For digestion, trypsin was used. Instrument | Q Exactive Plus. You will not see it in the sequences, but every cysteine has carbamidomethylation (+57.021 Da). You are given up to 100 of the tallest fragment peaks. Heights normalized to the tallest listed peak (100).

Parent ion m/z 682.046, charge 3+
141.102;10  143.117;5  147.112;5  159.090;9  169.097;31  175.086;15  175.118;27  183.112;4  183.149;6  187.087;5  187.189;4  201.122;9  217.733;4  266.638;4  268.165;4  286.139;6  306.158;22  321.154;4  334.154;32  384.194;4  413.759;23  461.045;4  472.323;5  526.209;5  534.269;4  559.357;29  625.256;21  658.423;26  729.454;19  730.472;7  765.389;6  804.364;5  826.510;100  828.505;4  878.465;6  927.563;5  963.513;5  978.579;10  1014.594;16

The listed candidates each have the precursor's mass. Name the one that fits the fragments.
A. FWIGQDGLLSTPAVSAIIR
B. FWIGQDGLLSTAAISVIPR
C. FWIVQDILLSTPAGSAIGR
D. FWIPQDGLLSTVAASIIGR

Answer A: FWIGQDGLLSTPAVSAIIR. Ion types: b and y; matched: 11 for A, 7 for B, 2 for C and 2 for D.

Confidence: 99%
Assigned peaks: 175.118 is y_1, 472.323 is y_4, 559.357 is y_5, 658.423 is y_6, 729.454 is y_7, 826.510 is y_8, 413.759 is y_8++, 927.563 is y_9, 1014.594 is y_10, 334.154 is b_2, 804.364 is b_7, 306.158 is a_2, 141.102 is int. PA-CO, 169.097 is int. PA, 183.112 is int. LS-H2O, 201.122 is int. LS, 268.165 is int. PAV, 286.139 is int. DGL, 159.090 is Imm-W